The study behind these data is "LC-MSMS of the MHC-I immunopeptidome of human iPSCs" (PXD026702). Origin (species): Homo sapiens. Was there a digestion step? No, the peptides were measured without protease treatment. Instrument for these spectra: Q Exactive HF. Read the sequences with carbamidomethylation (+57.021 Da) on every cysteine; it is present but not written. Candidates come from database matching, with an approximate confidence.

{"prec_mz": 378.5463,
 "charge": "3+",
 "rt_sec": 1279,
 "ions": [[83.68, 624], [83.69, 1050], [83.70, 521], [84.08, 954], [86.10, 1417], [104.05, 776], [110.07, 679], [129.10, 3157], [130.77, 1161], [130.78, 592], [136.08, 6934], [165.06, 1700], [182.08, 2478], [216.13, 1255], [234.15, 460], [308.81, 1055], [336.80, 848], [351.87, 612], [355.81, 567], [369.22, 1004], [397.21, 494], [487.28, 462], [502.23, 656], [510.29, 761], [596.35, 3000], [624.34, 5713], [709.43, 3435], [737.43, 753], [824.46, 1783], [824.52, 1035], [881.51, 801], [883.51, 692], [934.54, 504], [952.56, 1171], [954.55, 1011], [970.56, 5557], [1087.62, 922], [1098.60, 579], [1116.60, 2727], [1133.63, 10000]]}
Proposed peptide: RKMAHISKY, confident, 99%
Formula: C50H84N16O12S
Monoisotopic mass: 1132.6175 Da
Intensity explained: 59%
Bonds covered: 5 of 8
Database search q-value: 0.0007
From protein: DNA mismatch repair protein Msh6 (MSH6, P52701)
Residues: 497-505
Protein's organism: Homo sapiens
Precursor neutral mass: 1132.617 Da
Stretches of unproven order: R1-A4
Fragment annotation:
84.08 → imm(K-NH3)
86.10 → imm(L/I)
104.05 → imm(M)
110.07 → imm(H)
136.08 → imm(Y)
182.08 → y1
369.22 → b6^2
397.21 → y3
487.28 → b4
510.29 → y4
596.35 → a5
624.34 → b5
709.43 → a6
737.43 → b6
824.46 → b7
934.54 → b8-H2O
1133.63 → precursor